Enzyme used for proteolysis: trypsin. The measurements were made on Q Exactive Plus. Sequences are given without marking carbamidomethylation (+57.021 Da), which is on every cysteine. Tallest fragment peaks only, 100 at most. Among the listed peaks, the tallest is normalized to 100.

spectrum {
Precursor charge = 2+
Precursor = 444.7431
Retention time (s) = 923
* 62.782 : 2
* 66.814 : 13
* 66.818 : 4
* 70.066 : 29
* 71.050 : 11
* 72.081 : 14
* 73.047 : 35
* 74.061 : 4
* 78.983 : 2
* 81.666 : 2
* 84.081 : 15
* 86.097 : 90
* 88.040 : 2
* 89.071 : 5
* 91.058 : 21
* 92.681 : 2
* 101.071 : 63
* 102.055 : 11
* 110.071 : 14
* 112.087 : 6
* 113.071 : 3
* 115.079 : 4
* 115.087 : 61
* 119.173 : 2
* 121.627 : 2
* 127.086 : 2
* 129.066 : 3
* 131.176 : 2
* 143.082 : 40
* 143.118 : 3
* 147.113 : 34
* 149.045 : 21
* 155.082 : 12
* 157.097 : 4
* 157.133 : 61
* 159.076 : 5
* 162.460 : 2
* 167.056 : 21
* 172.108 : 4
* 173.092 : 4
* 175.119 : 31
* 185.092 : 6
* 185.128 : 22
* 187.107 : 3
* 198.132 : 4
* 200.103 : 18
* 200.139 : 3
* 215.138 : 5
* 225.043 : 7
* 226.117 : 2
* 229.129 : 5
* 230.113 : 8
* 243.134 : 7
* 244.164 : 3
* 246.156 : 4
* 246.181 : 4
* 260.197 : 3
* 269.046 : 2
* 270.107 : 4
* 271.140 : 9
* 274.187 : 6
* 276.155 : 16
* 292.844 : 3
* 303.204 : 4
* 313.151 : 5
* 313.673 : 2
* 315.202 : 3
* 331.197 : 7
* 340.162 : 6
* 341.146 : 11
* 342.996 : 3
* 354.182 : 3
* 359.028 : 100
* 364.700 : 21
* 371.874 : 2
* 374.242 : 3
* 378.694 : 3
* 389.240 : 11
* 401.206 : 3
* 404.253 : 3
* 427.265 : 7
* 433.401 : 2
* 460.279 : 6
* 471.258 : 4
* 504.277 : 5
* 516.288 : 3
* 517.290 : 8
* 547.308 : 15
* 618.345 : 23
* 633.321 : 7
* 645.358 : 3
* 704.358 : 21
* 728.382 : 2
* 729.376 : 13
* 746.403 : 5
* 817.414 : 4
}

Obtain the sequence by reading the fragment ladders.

Precursor m/z 444.7431, charge 2+, neutral mass 887.472 Da.

y fragments, read from the C-terminus, starting with one water and one proton (19.018):
y1 147.113: +128.095 = K
y2 276.155: +129.042 = E
y3 389.240: +113.085 = L/I
y4 460.279: +71.039 = A
y5 547.308: +87.029 = S
y6 618.345: +71.037 = A
y7 746.403: +128.058 = Q
Step from the last y ion to MH+: 142.08 = perhaps A + A

Here is the b series, read from the N-terminus and starting from a proton (1.007):
b2 143.082: +142.075 = perhaps A + A
b3 271.140: +128.058 = Q

Combined: [142.075]QASALEK. These steps give only the mass of each gap. I and L are not distinguished.

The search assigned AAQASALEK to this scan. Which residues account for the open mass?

AA accounts for the 142.075 gap (calc. 142.074).
Its calculated mass is 887.471 Da, and the precursor gives 887.472.

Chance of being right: 99%
Interpreted peaks:
ion	m/z
L/I immonium	86.10
Q immonium	101.07
a2	115.09
b2	143.08
y1	147.11
y6	618.35
y7-H2O^2+	364.70
y2	276.16
y5	547.31
K-NH3 immonium	84.08
y7-NH3	729.38
y3	389.24
E immonium	102.06
b3	271.14
int(ASA)	230.11
y4	460.28
y7	746.40
int(SALE)	401.21